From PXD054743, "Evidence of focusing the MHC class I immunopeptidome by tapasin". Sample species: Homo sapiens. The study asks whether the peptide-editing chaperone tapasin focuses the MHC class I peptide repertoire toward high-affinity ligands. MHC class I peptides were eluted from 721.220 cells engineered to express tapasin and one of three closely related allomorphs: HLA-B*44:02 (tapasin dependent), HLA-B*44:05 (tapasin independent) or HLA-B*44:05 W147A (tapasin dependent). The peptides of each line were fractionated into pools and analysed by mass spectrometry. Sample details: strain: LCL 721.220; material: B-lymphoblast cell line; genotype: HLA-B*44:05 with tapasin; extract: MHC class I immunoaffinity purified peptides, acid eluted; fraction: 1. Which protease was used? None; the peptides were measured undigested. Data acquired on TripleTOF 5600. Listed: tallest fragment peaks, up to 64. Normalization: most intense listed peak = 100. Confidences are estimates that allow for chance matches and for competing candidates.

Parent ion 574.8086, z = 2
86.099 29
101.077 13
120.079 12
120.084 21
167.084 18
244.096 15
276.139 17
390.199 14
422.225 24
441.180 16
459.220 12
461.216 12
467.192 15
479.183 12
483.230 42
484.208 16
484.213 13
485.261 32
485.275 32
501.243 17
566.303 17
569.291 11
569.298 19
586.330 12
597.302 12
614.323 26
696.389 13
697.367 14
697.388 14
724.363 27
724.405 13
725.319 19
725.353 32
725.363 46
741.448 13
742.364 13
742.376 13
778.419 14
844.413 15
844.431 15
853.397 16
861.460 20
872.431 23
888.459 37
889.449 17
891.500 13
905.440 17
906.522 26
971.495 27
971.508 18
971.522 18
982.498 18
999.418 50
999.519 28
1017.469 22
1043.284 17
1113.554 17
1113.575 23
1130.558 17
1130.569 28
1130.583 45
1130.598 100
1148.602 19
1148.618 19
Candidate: QESRIQFQL
Est. probability: 99%
Modified residues: none; Chemical formula: C50H81N15O16; Share of listed intensity explained: 19%; Backbone bonds with an ion: 5 of 8; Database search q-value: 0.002; From protein: Kelch-like protein 26 (KLHL26, Q53HC5); Taxon: Homo sapiens; Order taken from the database: Q1-E2, S3-R4, Q8-L9
Fragment annotation: imm. F (120.08), y3-NH3+ (390.20), b4-H2O+ (483.23), b4-NH3+ (484.21), b4+ (501.24), a5+ (586.33), b5-NH3+ (597.30), b5+ (614.32), b6-NH3+ (725.35), b6+ (742.38), a7+ (861.46), b7+ (889.45), y7+ (891.50), precursor+ (1148.60)